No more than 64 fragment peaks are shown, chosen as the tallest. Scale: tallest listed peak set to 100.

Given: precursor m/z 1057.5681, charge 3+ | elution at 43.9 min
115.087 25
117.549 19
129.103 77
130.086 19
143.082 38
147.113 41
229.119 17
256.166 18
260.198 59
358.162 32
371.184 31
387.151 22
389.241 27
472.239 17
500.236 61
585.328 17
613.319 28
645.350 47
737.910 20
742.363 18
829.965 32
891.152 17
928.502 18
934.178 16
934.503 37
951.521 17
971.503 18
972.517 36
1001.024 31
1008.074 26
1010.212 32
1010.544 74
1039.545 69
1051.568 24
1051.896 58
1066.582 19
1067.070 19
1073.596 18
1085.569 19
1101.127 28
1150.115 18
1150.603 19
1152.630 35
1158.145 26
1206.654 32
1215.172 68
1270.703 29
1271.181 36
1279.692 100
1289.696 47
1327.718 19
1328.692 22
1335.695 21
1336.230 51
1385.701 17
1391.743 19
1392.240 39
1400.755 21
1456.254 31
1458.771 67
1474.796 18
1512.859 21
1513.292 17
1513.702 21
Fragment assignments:
115.087	a2
129.103	y1-H2O
130.086	y1-NH3
143.082	b2
147.113	y1
229.119	int(LD)
256.166	b3
260.198	y2
358.162	int(LDE)
389.241	y3
472.239	a5
500.236	b5
585.328	a6
613.319	b6
645.350	y10^2
737.910	y12^2
742.363	b7
829.965	y14^2
951.521	y16^2
972.517	y25^3
1001.024	b19-H2O^2
1008.074	y17^2
1010.212	y26^3
1010.544	y26^3 isotope
1039.545	y8
1051.568	prec-H2O^3
1051.896	prec-NH3^3
1066.582	b20^2
1101.127	y19^2
1152.630	y9
1158.145	y20^2
1206.654	y21-NH3^2
1215.172	y21^2
1271.181	y22-NH3^2
1279.692	y22^2
1289.696	y10
1327.718	y23-NH3^2
1336.230	y23^2
1391.743	b25^2
1392.240	y24-NH3^2
1400.755	y24^2
1456.254	b26^2
1474.796	y12
Peptide: AALDELENNSVLKDALGKHIFENFIEIK
Estimated confidence: 0.99
Modifications: none
Molecular formula: C143H228N36O45
Calculated monoisotopic mass: 3169.6659 Da
Precursor mass error: +5.2 ppm
Explained intensity: 76%
From protein: Glutamine synthetase (glnA, O59648)
Taxon: Methanococcus maripaludis
Observed mass: 3169.682 Da
Order not fixed by the main ion series: S10-V11, K13-D14, A15-L16, G17-K18, F21-I25

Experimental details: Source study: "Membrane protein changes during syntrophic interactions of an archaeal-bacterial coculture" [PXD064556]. The study's record names Nitratidesulfovibrio vulgaris str. Hildenborough and Methanococcus maripaludis S2. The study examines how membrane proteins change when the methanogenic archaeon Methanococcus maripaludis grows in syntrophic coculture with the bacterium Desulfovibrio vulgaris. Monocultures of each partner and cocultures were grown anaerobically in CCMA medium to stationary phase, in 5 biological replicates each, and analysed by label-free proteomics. Sample details: treatment: monoculture; material: whole cells; medium: CCMA medium, anaerobic, 37 °C; time: stationary phase. Cleaved with trypsin. The instrument in this experiment was Orbitrap Exploris 480; ions were fragmented by HCD.